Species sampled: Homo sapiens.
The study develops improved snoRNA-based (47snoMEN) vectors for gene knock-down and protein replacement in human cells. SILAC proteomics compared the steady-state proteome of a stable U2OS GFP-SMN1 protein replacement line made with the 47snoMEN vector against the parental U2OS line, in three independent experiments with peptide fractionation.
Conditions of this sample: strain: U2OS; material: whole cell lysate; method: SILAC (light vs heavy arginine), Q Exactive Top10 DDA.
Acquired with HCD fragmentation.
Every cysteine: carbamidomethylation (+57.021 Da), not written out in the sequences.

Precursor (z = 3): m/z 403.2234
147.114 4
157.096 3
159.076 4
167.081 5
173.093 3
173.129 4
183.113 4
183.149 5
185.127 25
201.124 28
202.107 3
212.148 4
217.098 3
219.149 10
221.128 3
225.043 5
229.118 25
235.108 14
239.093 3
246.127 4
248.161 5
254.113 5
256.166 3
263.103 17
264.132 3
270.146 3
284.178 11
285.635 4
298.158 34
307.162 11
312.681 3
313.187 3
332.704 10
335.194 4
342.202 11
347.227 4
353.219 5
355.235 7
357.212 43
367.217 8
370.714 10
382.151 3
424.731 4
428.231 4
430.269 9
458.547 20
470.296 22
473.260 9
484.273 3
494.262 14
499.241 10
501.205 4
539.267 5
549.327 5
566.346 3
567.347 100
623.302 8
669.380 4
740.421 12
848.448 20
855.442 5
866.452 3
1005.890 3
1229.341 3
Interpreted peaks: {"y1 +K": 147.114, "y2 +T": 248.161, "y5-18^2": 298.158, "a3": 470.296}
Call: [Acetyl]-WLRPEVHTK
Assignment confidence: 0.40
Other possibilities: SPRPPRHMTK via the M+1 peak, probability 0.10
Observed mass: 1206.648 Da